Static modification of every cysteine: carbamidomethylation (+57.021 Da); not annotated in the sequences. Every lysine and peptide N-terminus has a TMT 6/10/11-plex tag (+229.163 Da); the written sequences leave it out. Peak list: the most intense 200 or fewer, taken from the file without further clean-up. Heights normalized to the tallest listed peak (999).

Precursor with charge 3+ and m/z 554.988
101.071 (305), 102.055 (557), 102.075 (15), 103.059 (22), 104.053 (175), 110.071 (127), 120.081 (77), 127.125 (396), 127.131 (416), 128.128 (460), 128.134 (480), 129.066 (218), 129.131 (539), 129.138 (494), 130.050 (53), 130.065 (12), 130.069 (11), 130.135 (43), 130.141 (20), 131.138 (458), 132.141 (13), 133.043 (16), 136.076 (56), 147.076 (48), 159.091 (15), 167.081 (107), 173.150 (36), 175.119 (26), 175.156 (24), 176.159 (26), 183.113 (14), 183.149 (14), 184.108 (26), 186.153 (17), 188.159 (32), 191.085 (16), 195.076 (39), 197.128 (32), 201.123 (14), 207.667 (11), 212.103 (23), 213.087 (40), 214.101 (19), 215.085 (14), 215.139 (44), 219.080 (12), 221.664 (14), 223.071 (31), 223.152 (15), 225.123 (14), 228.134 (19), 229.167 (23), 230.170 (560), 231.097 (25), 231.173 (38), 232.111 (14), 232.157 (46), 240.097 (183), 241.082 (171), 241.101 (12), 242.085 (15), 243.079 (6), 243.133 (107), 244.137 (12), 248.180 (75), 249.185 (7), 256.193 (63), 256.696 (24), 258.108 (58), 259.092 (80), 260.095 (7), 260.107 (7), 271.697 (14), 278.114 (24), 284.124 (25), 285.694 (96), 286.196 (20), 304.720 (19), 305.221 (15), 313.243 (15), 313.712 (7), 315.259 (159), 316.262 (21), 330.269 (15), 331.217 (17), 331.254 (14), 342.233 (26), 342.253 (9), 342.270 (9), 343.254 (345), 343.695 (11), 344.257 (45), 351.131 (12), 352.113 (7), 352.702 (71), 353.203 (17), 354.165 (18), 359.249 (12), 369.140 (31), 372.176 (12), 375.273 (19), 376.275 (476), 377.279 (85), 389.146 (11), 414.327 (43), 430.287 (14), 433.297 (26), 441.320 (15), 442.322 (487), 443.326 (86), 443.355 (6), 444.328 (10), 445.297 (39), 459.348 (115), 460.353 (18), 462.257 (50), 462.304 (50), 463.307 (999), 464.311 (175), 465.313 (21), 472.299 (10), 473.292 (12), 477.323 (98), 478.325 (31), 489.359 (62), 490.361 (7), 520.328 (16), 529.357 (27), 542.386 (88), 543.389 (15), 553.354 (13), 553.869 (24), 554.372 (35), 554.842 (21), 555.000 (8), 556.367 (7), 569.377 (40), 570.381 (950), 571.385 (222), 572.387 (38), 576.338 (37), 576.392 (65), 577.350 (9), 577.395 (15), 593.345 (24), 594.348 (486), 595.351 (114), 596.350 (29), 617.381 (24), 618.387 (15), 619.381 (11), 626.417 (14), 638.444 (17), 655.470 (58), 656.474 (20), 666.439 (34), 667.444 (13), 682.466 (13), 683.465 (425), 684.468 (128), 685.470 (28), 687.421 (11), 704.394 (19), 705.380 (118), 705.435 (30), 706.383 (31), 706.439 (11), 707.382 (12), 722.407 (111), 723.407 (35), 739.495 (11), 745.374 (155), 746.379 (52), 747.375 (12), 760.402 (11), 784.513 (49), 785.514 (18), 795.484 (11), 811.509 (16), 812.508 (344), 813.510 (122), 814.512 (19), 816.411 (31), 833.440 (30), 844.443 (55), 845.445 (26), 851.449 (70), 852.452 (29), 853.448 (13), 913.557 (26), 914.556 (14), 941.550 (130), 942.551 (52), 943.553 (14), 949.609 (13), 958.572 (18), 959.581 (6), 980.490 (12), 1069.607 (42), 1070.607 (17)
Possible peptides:
1. IVQLEEQMSK - 99%
Formula: C67[13C]8H129N15[15N]2O22S
Calculated monoisotopic mass: 1661.9428 Da
Source protein: Coronin (CORO1C, A0A669CZL0)
Protein positions: 475-484
Order taken from the database: none
Peak identities:
101.071: immonium Q
102.055: immonium E
102.075: immonium Q 13C
103.059: immonium E 13C
104.053: immonium M
127.125: tag reporter
127.131: tag reporter
128.128: tag reporter
128.134: tag reporter
129.131: tag reporter
129.138: tag reporter
130.135: tag reporter
130.141: tag reporter
131.138: tag reporter
132.141: tag reporter 13C
191.085: int. MS-CO
215.139: int. LE-CO
219.080: int. MS
223.152: y2-H2O++
225.123: int. LE-H2O
228.134: int. VQ
230.170: whole tag
231.097: int. EE-CO
231.173: whole tag 13C
232.111: int. QM-CO
232.157: y2++
240.097: int. EQ-H2O
241.082: int. EE-H2O
241.101: int. EQ-H2O 13C
242.085: int. EE-H2O 13C
243.133: int. LE
244.137: int. LE 13C
258.108: int. EQ
259.092: int. EE
260.095: int. EE 13C
260.107: int. QM
315.259: a1
316.262: a1 13C
343.254: b1
344.257: b1 13C
352.702: y4-H2O++
353.203: y4-H2O++ 13C
354.165: int. LEE-H2O
359.249: y1-NH3
372.176: int. LEE
376.275: y1
377.279: y1 13C
389.146: int. EQM
414.327: a2
442.322: b2
443.326: b2 13C
444.328: b2 13C2
445.297: y2-H2O
463.307: y2
464.311: y2 13C
465.313: y2 13C2
542.386: a3
543.389: a3 13C
553.354: b3-NH3
570.381: b3
571.385: b3 13C
572.387: b3 13C2
576.338: y3-H2O
594.348: y3
595.351: y3 13C
596.350: y3 13C2
655.470: a4
656.474: a4 13C
666.439: b4-NH3
667.444: b4-NH3 13C
683.465: b4
684.468: b4 13C
685.470: b4 13C2
704.394: y4-H2O
705.380: y4-NH3
706.383: y4-NH3 13C
707.382: y4-NH3 13C2
722.407: y4
723.407: y4 13C
784.513: a5
785.514: a5 13C
795.484: b5-NH3
812.508: b5
813.510: b5 13C
814.512: b5 13C2
833.440: y5-H2O
851.449: y5
852.452: y5 13C
853.448: y5 13C2
913.557: a6
914.556: a6 13C
941.550: b6
942.551: b6 13C
943.553: b6 13C2
980.490: y6
1069.607: b7
1070.607: b7 13C

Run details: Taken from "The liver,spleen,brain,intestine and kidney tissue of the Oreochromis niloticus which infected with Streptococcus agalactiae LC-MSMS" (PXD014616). The biological source of the sample is Oreochromis niloticus niloticus. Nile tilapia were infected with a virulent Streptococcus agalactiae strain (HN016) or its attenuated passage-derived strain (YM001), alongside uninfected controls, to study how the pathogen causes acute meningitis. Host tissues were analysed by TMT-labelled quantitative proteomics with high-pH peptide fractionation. Protease used: trypsin. Instrument and fragmentation method: Q Exactive, HCD.